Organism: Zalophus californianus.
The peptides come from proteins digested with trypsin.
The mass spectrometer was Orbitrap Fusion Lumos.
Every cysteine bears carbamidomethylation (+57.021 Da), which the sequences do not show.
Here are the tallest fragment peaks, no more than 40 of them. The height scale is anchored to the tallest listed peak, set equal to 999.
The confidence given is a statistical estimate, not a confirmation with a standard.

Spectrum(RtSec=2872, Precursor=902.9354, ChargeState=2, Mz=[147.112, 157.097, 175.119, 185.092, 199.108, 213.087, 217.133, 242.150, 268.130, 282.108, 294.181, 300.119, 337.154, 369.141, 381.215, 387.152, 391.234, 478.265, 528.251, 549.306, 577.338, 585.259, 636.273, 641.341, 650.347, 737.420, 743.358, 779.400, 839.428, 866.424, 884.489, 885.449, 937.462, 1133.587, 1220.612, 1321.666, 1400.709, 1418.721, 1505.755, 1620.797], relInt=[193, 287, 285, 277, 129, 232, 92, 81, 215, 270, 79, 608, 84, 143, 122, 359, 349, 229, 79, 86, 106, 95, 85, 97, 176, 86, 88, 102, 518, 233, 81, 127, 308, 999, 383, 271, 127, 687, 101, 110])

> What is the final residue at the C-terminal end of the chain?
Lysine, symbol K.

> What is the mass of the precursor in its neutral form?
Computed: 1803.856 Da. Method: (m/z − 1.00728) × 2.

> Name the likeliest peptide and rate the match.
{"SPDSPTSPVASETASPFK": "firm"}

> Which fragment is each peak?
1133.587 y11
1418.721 y14
300.119 b3
1220.612 y12
387.152 b4
391.234 y3
937.462 y9
157.097 a2
185.092 b2
1321.666 y13
282.108 b3-H2O
866.424 y8
213.087 int. PD
478.265 y4
147.112 y1
650.347 y6
369.141 b4-H2O
199.108 int. PT
1400.709 y14-H2O
1620.797 y16
779.400 y7
1505.755 y15
585.259 b6
549.306 y5
294.181 y2

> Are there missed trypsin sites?
No missed sites.

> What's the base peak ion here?
At m/z 1133.587: y11, corresponding to the last 11 residues (PVASETASPFK), charge 1+.

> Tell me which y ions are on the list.
y1, y2, y3, y4, y5, y6, y7, y8, y9, y11, y12, y13, y14, y15 and y16.